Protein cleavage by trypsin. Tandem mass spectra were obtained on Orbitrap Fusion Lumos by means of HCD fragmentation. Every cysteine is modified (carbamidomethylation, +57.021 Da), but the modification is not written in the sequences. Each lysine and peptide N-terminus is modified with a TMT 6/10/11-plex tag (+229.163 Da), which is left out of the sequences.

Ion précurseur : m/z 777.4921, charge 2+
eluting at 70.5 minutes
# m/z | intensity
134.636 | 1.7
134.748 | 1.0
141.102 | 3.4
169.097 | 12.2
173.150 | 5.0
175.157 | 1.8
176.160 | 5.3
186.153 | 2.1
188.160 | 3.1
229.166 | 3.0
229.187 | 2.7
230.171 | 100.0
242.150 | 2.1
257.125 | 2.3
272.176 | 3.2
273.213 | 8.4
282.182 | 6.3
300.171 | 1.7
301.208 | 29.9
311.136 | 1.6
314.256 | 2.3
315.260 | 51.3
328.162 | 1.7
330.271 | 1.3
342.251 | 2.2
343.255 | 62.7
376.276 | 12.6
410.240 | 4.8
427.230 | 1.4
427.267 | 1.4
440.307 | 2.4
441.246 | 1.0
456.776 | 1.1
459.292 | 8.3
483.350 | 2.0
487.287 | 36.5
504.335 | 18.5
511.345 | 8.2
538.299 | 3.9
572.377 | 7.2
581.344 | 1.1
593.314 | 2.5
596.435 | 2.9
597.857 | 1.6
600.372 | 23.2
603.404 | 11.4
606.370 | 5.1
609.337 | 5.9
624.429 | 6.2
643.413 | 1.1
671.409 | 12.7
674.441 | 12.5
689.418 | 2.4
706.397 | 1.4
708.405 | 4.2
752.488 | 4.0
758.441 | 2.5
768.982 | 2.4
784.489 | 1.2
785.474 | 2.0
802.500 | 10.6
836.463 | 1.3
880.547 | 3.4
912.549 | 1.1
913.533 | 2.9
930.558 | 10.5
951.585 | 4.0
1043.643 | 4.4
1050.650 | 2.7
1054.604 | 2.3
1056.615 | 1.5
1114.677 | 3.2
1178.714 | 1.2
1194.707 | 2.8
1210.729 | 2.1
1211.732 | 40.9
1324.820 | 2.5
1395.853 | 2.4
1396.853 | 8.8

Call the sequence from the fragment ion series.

The neutral mass of the precursor (m/z 777.4921, 2+) is 1552.970 Da.

y series | from C-terminus | start H2O + H+ (19.018):
y1 376.276: +357.258 = K(+229.16)
y2 504.335: +128.059 = Q
y3 603.404: +99.069 = V
y4 674.441: +71.037 = A
y5 802.500: +128.059 = Q
y6 930.558: +128.058 = Q
y7 1043.643: +113.085 = L/I
y8 1114.677: +71.034 = A
y9 1211.732: +97.055 = P
How far from the last y ion to MH+? 342.24 = L/I with the terminal +229.16

Beginning at a proton (1.007), read the b ions from the N-terminus:
b1 343.255: +342.248 = L/I with the terminal +229.16
b2 440.307: +97.052 = P
b3 511.345: +71.038 = A
b4 624.429: +113.084 = L/I
b5 752.488: +128.059 = Q
b6 880.547: +128.059 = Q
b7 951.585: +71.038 = A
b8 1050.650: +99.065 = V
b9 1178.714: +128.064 = Q
Step from the final b ion to the whole peptide (MH+ - H2O): 357.25 = K(+229.16)

Answer: the peptide is IPAIQQAVQK, with calculated mass 1552.971 Da. The masses do not tell L from I, so that choice is not read from the ladders.

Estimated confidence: high, 99%
Peaks accounted for:
376.28,y1
504.34,y2
603.40,y3
674.44,y4
802.50,y5
930.56,y6
1043.64,y7
1114.68,y8
1211.73,y9
606.37,y9(2+)
343.26,b1
440.31,b2
511.35,b3
624.43,b4
752.49,b5
880.55,b6
951.59,b7
1050.65,b8
1178.71,b9
785.47,y5-NH3
913.53,y6-NH3
1194.71,y9-NH3
597.86,y9-NH3(2+)
315.26,a1
483.35,a3
596.44,a4
768.98,precursor-NH3(2+)
141.10,internal PA-CO
169.10,internal PA
242.15,internal IQ
257.13,internal QQ
282.18,internal PAI
328.16,internal QQA
410.24,internal PAIQ
427.23,internal QQAV
441.25,internal AIQQ
538.30,internal PAIQQ
609.34,internal PAIQQA
230.17,whole tag